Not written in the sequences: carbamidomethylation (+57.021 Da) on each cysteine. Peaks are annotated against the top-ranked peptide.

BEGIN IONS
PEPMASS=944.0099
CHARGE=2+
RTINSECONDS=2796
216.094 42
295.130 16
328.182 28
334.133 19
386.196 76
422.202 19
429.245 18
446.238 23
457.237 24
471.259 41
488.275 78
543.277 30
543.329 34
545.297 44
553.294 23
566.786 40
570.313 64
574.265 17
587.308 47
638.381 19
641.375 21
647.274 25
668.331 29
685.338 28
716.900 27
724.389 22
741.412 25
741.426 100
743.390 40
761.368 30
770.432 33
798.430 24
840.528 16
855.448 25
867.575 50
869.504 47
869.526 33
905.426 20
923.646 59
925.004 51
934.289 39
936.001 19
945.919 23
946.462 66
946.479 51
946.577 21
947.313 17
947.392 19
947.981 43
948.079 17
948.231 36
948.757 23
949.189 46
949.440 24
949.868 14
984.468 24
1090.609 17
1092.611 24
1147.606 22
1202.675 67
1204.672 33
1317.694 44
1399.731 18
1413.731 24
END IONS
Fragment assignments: y4 488.28 | y7 +PGV 741.43 | y8 +K 869.53 | y10++ +GY 545.30 | y11 +L 1202.68 | y12 +D 1317.69 | b2 +SQ 216.09 | b4 +VA 386.20 | b5 +A 457.24 | b6 +L 570.31 | b7 +D 685.34 | b8 +L 798.43 | b9 +G 855.45 | b14 1399.73 | y4-NH3 471.26 | y7-NH3 724.39 | y13-NH3 1413.73 | b6-NH3 553.29 | b7-NH3 668.33 | a8 770.43
Proposed sequence: SQVAALDLGYKPGVEAIR 0.99
Precursor mass error: -11.1 ppm
Explained intensity: 39%
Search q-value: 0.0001
Observed mass: 1886.005 Da
Termini: one end was not made by the enzyme

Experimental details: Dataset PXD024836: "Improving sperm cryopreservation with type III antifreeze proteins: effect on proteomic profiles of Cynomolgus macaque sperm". The sample: organism: Macaca fascicularis; material: sperm. Protease used: trypsin. The measurements were made on timsTOF Pro.